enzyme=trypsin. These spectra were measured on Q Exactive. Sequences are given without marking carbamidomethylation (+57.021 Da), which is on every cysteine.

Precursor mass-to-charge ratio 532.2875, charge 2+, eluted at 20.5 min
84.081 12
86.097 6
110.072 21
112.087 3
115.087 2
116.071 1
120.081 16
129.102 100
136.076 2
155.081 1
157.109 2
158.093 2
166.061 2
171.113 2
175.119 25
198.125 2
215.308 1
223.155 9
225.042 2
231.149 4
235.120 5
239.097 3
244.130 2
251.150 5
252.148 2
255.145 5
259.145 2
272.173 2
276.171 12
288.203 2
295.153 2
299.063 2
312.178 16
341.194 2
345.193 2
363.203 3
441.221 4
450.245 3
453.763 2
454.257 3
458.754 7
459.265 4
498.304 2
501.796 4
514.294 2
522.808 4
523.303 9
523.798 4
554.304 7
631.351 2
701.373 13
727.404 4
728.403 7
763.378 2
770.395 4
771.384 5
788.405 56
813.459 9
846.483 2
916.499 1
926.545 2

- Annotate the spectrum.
  imm. K-NH3 = 84.081 | imm. L/I = 86.097 | imm. H = 110.072 | imm. R-NH3 = 112.087 | imm. F = 120.081 | y1-H2O = 157.109 | y1-NH3 = 158.093 | y1 = 175.119 | b2-NH3 = 259.145 | b2 = 276.171 | y2-NH3 = 295.153 | y2 = 312.178 | b3-H2O = 345.193 | b3 = 363.203 | y3 = 441.221 | y7-NH3^2+ = 450.245 | y7^2+ = 458.754 | y4 = 554.304 | y5 = 701.373 | y6-H2O = 770.395 | y6-NH3 = 771.384 | y6 = 788.405 | y7 = 916.499

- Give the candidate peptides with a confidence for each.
  1. FKSFIEHR	99%